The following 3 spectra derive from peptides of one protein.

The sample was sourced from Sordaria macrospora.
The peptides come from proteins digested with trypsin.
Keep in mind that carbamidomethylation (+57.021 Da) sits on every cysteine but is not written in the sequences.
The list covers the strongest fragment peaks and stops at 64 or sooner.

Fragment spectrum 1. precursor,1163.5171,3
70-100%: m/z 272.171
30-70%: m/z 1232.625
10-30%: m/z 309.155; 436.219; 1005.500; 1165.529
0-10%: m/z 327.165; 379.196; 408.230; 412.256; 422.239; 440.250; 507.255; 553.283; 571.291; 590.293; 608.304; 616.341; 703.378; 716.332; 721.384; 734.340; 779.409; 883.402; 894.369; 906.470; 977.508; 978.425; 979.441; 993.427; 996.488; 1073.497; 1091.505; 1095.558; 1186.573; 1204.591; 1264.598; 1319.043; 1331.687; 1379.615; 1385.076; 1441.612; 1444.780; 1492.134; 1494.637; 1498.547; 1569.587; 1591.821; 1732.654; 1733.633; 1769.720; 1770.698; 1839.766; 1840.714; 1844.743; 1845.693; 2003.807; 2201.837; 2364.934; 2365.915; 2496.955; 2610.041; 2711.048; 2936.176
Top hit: (-17.03)-QVAPGATLMYEDILYACDDDVCPEYTKDPR
Confidence in the match: near certain, 99%
Fragment ions:
- y2, 272.171
- PGAT internal, 327.165
- b4, 379.196
- b5, 436.219
- PGATL internal, 440.250
- b6, 507.255
- PGATLM internal, 571.291
- b7-H2O, 590.293
- b7, 608.304
- y5, 616.341
- b8-H2O, 703.378
- b8, 721.384
- y6, 779.409
- y8, 1005.500
- y9, 1165.529
- y10, 1264.598
- y21^2, 1319.043
- y11, 1379.615
- y12, 1494.637
- y14, 1769.720
- y16, 2003.807
Probably co-isolated: LAFQEFM(+15.99)IVPSAAPSFSEALR/2 at m/z 1164.09, with b7 883.402, y8 906.470, y9 977.508, b8 996.488, b9 1095.558, y12 1232.625, y13 1331.687, y14 1444.780, y15 1591.821

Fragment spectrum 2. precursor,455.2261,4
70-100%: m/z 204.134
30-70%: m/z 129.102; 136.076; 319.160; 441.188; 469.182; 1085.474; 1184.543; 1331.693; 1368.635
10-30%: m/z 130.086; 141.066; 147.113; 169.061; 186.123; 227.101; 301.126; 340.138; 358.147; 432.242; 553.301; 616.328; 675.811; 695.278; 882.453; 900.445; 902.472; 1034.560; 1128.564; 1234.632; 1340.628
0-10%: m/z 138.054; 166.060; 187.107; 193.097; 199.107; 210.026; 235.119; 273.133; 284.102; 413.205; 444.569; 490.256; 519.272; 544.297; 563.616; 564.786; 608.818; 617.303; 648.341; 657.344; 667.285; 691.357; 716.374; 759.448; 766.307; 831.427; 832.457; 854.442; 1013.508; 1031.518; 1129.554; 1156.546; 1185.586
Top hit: EGYHPEAYRVPSLDGK
Confidence in the match: near certain, 99%
Fragment ions:
- y1-H2O, 129.102
- y1-NH3, 130.086
- Imm-Y, 136.076
- y1, 147.113
- b2-H2O, 169.061
- y2-H2O, 186.123
- y2-NH3, 187.107
- PE-CO internal, 199.107
- y2, 204.134
- PE internal, 227.101
- HP internal, 235.119
- YH-CO internal, 273.133
- YH internal, 301.126
- y3, 319.160
- GYH internal, 358.147
- PSLD internal, 413.205
- y4, 432.242
- y12^3, 444.569
- b4-H2O, 469.182
- y13^3, 490.256
- y5, 519.272
- y10-H2O^2, 544.297
- y10^2, 553.301
- y15^3, 563.616
- y11-H2O^2, 608.818
- y6, 616.328
- PEAYR internal, 617.303
- y12-H2O^2, 657.344
- b6-H2O, 695.278
- PEAYRV internal, 716.374
- b7-H2O, 766.307
- y9, 1034.560
- b9-H2O, 1085.474
- b10-H2O, 1184.543
- y11, 1234.632
- y12, 1331.693
- b12-H2O, 1368.635

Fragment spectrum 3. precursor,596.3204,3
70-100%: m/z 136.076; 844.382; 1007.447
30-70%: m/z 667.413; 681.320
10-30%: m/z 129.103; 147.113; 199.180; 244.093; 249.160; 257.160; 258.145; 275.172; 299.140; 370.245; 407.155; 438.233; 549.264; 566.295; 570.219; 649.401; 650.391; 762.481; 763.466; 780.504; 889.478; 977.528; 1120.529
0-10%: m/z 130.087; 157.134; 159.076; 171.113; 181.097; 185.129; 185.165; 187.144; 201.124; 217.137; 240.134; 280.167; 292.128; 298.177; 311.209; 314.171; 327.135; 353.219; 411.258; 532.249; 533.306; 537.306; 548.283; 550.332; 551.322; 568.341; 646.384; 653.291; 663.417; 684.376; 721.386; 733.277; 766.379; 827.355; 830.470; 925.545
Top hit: QKIPTVLYYDQYQK
Confidence in the match: near certain, 99%
Fragment ions:
- y1-H2O, 129.103
- y1-NH3, 130.087
- Imm-Y, 136.076
- y1, 147.113
- TV internal, 201.124
- b2-NH3, 240.134
- DQ internal, 244.093
- b2, 257.160
- y2-NH3, 258.145
- y2, 275.172
- PTV-H2O internal, 280.167
- QY internal, 292.128
- PTV internal, 298.177
- YY-CO internal, 299.140
- YY internal, 327.135
- b3-NH3, 353.219
- b3, 370.245
- YDQ internal, 407.155
- IPTV internal, 411.258
- y3, 438.233
- y4-H2O, 548.283
- y4-NH3, 549.264
- b5-H2O, 550.332
- b5-NH3, 551.322
- y4, 566.295
- b5, 568.341
- YYDQ internal, 570.219
- b6-H2O, 649.401
- b6-NH3, 650.391
- b6, 667.413
- y5, 681.320
- b7-H2O, 762.481
- b7-NH3, 763.466
- b7, 780.504
- y6-NH3, 827.355
- y6, 844.382
- b8-H2O, 925.545
- y7, 1007.447
- y8, 1120.529

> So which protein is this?
Uncharacterized protein (SMACR_01267, A0A8S9A063).

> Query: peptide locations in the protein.
QKIPTVLYYDQYQK (225-238), EGYHPEAYRVPSLDGK (610-625), QVAPGATLMYEDILYACDDDVCPEYTKDPR (655-684).

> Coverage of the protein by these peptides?
60 of 749 residues covered (8%).